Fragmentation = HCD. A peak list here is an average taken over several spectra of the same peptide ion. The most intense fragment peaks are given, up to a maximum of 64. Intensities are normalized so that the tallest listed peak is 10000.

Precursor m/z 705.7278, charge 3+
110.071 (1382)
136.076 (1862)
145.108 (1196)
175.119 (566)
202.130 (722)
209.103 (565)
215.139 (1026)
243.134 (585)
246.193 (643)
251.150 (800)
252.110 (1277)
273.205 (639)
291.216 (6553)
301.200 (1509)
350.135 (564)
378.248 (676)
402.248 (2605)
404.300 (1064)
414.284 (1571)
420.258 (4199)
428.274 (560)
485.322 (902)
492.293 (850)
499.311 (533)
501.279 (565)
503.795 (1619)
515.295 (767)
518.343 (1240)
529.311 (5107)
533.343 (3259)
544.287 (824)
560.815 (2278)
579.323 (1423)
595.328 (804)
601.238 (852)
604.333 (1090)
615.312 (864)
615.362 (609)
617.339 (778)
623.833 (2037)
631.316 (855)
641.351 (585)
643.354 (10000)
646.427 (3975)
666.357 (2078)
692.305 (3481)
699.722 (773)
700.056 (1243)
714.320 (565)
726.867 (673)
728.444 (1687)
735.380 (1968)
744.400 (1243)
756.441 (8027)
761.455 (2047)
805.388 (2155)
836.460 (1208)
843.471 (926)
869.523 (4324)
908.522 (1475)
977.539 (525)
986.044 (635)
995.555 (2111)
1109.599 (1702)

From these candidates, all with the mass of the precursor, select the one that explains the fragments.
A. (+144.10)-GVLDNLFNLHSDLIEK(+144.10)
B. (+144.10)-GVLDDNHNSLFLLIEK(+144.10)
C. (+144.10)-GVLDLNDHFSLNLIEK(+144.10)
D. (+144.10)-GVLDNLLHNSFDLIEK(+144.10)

Option D. Matched b and y ions: 12 for A, 9 for B, 10 for C and 20 for D.

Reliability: very strong
Fragment annotation: {"643.354": "b5", "756.441": "b6", "291.216": "y1", "529.311": "b4", "869.523": "b7", "420.258": "y2", "646.427": "y4", "533.343": "y3", "402.248": "y2-H2O", "560.815": "b9 2+", "995.555": "y7", "761.455": "y5", "623.833": "y9 2+", "735.380": "b12 2+", "1109.599": "y8", "728.444": "a6", "503.795": "b8 2+", "414.284": "b3", "301.200": "b2", "908.522": "y6", "110.071": "Imm-H", "252.110": "int HN", "700.056": "precursor-NH3 3+", "145.108": "tag ion", "604.333": "b10 2+", "215.139": "int IE-CO", "595.328": "b10-H2O 2+", "251.150": "int LH", "699.722": "precursor-H2O 3+", "202.130": "b1", "726.867": "b12-NH3 2+", "273.205": "a2", "615.362": "a5", "243.134": "int IE", "350.135": "int SFD", "977.539": "y7-H2O"}